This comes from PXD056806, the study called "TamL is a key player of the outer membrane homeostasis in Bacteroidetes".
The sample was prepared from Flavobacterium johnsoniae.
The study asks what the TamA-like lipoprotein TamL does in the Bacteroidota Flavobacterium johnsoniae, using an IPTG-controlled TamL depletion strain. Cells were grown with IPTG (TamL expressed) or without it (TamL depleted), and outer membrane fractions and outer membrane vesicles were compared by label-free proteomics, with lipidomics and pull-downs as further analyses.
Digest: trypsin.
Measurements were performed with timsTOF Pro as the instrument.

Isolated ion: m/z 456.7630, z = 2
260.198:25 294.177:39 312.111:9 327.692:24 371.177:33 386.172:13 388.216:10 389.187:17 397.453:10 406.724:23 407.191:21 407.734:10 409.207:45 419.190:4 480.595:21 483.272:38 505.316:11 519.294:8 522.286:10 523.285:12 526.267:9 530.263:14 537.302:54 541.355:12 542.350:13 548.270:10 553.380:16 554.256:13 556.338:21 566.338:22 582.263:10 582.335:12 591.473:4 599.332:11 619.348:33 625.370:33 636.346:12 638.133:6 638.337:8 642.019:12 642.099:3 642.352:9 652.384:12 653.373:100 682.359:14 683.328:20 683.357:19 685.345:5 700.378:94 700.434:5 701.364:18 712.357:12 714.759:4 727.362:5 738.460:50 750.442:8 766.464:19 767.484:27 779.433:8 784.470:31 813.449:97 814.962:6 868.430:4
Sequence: VIYKDFK (confidence 0.99)
Chemical formula: C45H69N9O11
Precursor mass error: -0.2 ppm
Explained intensity: 34%
Backbone bonds with an ion: 5 of 6
Protein match: Carbohydrate family 9 binding domain-like (SAMN05444388_101140, A0A1M5FWE4)
Protein positions: 765-771
Precursor neutral mass: 911.511 Da
Fragment annotation: {"y6": 813.45, "y5": 700.38, "y4": 537.30, "y3": 409.21, "y2": 294.18, "b5": 619.35, "YKD internal": 407.19, "y5-NH3": 683.33, "y5-H2O": 682.36, "YKDF internal": 554.26, "y4-H2O": 519.29}